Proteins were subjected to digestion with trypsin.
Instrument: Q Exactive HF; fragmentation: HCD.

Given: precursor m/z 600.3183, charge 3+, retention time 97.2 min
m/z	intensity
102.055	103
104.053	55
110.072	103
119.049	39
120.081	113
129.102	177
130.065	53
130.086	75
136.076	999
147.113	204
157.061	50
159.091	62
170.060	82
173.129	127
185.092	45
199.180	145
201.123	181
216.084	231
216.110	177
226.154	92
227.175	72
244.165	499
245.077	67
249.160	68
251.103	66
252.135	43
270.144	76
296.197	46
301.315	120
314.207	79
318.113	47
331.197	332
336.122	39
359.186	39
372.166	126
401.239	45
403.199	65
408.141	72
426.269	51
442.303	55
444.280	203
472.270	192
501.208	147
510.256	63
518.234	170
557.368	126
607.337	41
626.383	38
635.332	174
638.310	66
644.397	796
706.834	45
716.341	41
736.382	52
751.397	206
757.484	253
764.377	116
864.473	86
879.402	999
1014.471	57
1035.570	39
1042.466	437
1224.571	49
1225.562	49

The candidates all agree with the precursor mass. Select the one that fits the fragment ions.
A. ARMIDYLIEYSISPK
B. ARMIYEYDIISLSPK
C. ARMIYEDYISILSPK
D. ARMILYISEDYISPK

C; ARMIYEDYISILSPK.

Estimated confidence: 99%
Peak identities: {"102.055": "immonium E", "104.053": "immonium M", "129.102": "y1-H2O", "130.086": "y1-NH3", "136.076": "immonium Y", "147.113": "y1", "173.129": "internal IS-CO", "185.092": "internal SP", "199.180": "internal IL-CO", "201.123": "internal IS", "226.154": "y2-H2O", "227.175": "internal IL", "244.165": "y2", "245.077": "internal ED", "296.197": "internal ISI-H2O", "314.207": "internal ISI", "331.197": "y3", "359.186": "b3", "401.239": "internal SILS", "408.141": "internal YED", "426.269": "y4-H2O", "444.280": "y4", "472.270": "b4", "557.368": "y5", "607.337": "a5", "626.383": "y6-H2O", "635.332": "b5", "644.397": "y6", "736.382": "a6", "757.484": "y7", "764.377": "b6", "879.402": "b7", "1014.471": "a8", "1035.570": "y9", "1042.466": "b8", "1224.571": "b10-H2O", "1225.562": "b10-NH3"}